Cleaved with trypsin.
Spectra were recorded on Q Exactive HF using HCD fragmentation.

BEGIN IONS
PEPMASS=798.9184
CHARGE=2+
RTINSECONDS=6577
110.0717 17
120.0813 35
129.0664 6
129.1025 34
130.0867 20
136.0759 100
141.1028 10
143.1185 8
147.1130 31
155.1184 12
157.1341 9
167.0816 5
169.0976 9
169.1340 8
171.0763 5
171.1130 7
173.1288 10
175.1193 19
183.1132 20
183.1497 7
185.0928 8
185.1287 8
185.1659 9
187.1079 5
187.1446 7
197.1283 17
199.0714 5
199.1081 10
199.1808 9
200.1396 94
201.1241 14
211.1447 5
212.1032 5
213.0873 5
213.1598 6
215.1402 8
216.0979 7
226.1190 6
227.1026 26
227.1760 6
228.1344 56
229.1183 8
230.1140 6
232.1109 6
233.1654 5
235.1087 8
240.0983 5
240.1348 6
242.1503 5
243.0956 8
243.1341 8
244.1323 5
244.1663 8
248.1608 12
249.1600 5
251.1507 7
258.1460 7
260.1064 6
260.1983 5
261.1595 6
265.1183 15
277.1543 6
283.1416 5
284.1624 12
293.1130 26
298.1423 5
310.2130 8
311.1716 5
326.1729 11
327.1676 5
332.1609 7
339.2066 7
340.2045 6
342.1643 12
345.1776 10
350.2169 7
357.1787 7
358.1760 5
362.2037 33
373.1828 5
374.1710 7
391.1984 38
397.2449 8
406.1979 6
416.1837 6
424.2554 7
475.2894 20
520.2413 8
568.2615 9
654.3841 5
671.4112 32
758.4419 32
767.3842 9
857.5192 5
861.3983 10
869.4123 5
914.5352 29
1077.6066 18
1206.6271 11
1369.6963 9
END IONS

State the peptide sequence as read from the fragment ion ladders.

The uncharged mass of the precursor at m/z 798.9184 (2+) is 1595.822 Da.

y ions in order from the C-terminus, measured from water plus a proton (19.018):
y1 147.1130: +128.0952 = K
y2 248.1608: +101.0478 = T
y3 362.2037: +114.0429 = N
y4 475.2894: +113.0857 = L/I
y6 671.4112: +196.1218 = a gap (could be P + V, in either order)
y7 758.4419: +87.0307 = S
y8 857.5192: +99.0773 = V
y9 914.5352: +57.0160 = G
y10 1077.6066: +163.0714 = Y
y12 1369.6963: +292.0897 = a gap (could be E + Y, in either order)
From the last y ion up to MH+: 227.13 = a gap (could be A + R, or L/I + N, or Q + V, in either order)

b series, N-terminal residue first, counted from a proton (1.007):
b2 228.1344: +227.1271 = a gap (could be A + R, or L/I + N, or Q + V, in either order)
b3 391.1984: +163.0640 = Y
b4 520.2413: +129.0429 = E

From these steps alone: <227.1271>YEYGVS<196.1218>LNTK. L stands for leucine or isoleucine, which have the same mass.

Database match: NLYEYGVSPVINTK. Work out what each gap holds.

NL accounts for the 227.1271 gap (calc. 227.127).
PV accounts for the 196.1218 gap (calc. 196.121).
Whole peptide: calculated 1595.820 Da, measured 1595.822.

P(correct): 99%
Peak assignments:
  147.1130 y1
  248.1608 y2
  362.2037 y3
  475.2894 y4
  671.4112 y6
  758.4419 y7
  857.5192 y8
  914.5352 y9
  1077.6066 y10
  1206.6271 y11
  1369.6963 y12
  228.1344 b2
  391.1984 b3
  520.2413 b4
  129.1025 y1-H2O
  130.0867 y1-NH3
  345.1776 y3-NH3
  654.3841 y6-NH3
  373.1828 b3-H2O
  374.1710 b3-NH3
  200.1396 a2
  167.0816 internal-SP-H2O
  169.0976 internal-VS-H2O
  169.1340 internal-PV-CO
  185.0928 internal-SP
  185.1659 internal-VI-CO
  187.1079 internal-VS
  197.1283 internal-PV
  213.1598 internal-VI
  216.0979 internal-NT
  249.1600 internal-LY-CO
  265.1183 internal-YE-CO
  277.1543 internal-LY
  284.1624 internal-VSP
  293.1130 internal-YE
  310.2130 internal-PVI
  397.2449 internal-SPVI
  406.1979 internal-LYE
  424.2554 internal-PVIN
  136.0759 immonium Y